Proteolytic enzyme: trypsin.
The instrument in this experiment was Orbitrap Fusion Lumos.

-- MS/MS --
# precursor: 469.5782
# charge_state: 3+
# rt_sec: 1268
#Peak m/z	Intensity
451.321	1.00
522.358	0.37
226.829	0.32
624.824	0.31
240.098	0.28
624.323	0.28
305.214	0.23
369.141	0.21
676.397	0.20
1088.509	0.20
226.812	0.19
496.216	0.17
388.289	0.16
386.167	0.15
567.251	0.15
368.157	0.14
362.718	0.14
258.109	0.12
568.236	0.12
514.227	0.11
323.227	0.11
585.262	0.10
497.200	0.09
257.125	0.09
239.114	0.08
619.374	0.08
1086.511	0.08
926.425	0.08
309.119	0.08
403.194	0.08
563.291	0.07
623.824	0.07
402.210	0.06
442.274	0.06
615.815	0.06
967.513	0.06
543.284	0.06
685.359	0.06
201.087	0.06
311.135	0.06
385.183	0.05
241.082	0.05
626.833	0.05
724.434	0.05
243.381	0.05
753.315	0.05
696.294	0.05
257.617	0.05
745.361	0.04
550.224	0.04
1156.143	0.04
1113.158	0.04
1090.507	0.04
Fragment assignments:
| m/z | ion |
|---|---|
| 451.321 | y1 |
| 522.358 | y2 |
| 257.125 | b2 |
| 386.167 | b3 |
| 514.227 | b4 |
| 585.262 | b5 |
| 619.374 | y3-NH3 |
| 676.397 | y4-NH3 |
| 239.114 | b2-H2O |
| 240.098 | b2-NH3 |
| 368.157 | b3-H2O |
| 369.141 | b3-NH3 |
| 496.216 | b4-H2O |
| 497.200 | b4-NH3 |
| 567.251 | b5-H2O |
| 568.236 | b5-NH3 |
| 696.294 | b6-H2O |
| 753.315 | b7-H2O |
| 201.087 | internal AE |
| 258.109 | internal QE |
| 305.214 | intact tag |
What it could be:
  QQEQAEGNAK[TMTpro] | confident
Modifications: a TMTpro tag on K10; Cleavages seen: 6 of 9; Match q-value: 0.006; Protein match: Peptidyl-prolyl cis-trans isomerase (fkpA, Q6MK44); Taxon: Bdellovibrio bacteriovorus; Precursor neutral mass: 1405.713 Da; Residues the ladder does not order: E6-N8